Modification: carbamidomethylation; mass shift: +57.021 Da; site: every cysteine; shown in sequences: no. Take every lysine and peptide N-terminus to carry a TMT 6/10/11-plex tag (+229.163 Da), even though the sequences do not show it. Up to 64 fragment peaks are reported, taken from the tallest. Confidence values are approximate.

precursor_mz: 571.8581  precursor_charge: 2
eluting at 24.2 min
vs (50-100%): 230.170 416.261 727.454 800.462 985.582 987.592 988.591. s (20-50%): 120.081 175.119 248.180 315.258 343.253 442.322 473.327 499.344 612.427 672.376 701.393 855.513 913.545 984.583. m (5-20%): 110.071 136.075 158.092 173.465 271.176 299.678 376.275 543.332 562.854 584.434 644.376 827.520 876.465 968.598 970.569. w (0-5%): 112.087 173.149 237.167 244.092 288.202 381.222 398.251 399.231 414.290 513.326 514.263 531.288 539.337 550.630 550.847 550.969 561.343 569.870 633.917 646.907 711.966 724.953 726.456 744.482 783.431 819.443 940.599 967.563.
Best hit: IVGLDQLR
Probability: 0.99
Chemical formula: C48[13C]4H92N13[15N]O14 | Explained intensity: 56% | Protein's organism: Chaetomium thermophilum | Neutral mass: 1141.702 Da
Fragment ions:
Imm-R-NH3: 112.09
y1-NH3: 158.09
y1: 175.12
cleaved tag: 230.17
int. DQ: 244.09
y2-NH3: 271.18
y2: 288.20
a1: 315.26
b1: 343.25
y3-H2O: 398.25
y3-NH3: 399.23
y3: 416.26
b2: 442.32
b3: 499.34
y4-NH3: 514.26
y4: 531.29
precursor-H2O(2+): 562.85
a4: 584.43
b4: 612.43
y5: 644.38
y6: 701.39
b5: 727.45
y7-NH3: 783.43
y7: 800.46
a6: 827.52
b6: 855.51
a7: 940.60
b7: 968.60

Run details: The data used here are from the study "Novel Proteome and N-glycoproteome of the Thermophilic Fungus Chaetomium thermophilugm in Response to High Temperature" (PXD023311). The sample derives from Thermochaetoides thermophila. Conditions of this sample: strain: CGMCC 3.17990; material: mycelium; medium: CCM medium; time: 3 days growth; temperature: 30, 50 and 55 °C mixed in one TMT set; fraction: 16. Protease: trypsin. Fragmentation by HCD; spectra measured on Q Exactive Plus.